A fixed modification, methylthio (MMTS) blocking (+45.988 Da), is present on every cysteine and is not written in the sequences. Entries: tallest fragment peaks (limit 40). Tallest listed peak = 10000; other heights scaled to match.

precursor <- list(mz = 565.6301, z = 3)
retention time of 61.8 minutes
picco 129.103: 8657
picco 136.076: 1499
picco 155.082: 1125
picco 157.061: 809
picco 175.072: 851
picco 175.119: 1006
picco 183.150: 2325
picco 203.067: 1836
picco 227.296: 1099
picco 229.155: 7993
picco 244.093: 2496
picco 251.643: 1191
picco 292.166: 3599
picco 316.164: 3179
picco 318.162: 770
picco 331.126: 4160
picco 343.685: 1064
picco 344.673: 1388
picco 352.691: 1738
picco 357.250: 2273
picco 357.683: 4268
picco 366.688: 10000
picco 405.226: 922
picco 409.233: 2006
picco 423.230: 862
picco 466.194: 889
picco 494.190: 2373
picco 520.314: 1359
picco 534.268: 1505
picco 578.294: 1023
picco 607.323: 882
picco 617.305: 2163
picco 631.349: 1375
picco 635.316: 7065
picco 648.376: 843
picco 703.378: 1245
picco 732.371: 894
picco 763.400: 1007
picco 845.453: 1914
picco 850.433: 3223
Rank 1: GPLHETPISDQYKPL
Conf.: 0.99
Mass error: +0.6 ppm | Bonds covered: 11 of 14 | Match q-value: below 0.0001 | Observed mass: 1693.868 Da | Stretches of unproven order: G1-P2, L3-H4, P14-L15
Peaks accounted for: b7^2 = 366.688; y2 = 229.155; b6 = 635.316; b7-18^2 = 357.683; internal SDQ = 331.126; internal YK = 292.166; y7 = 850.433; internal DQ = 244.093; internal SDQY = 494.190; y3 = 357.250; b6-18 = 617.305; b8 = 845.453; internal SD = 203.067; b5 = 534.268; imm. Y = 136.076; y5-17 = 631.349; y4 = 520.314; b2 = 155.082; internal PLHET = 578.294; y6 = 763.400; b4 = 405.226; b7 = 732.371; a6 = 607.323; b8^2 = 423.230; internal SD-28 = 175.072; y5 = 648.376; b6^2 = 318.162

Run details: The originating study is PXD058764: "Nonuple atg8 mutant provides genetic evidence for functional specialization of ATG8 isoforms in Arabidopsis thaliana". Origin (species): Arabidopsis thaliana. Seedlings in ½ MS or nitrogen-free ½ MS overnight, 50 µM biotin 1 h; streptavidin pull-down, on-bead trypsin digestion; nanoLC C18 120 min gradient, Orbitrap Exploris 480 DDA with FAIMS (CV −45/−60/−75 V). Sample details: strain: Col-0; material: seedlings, 7-day-old; extract: streptavidin pull-down of biotinylated proteins, on-bead trypsin digest. Proteins were cut into peptides with trypsin. Note that the data were acquired on Orbitrap Exploris 480 with HCD fragmentation.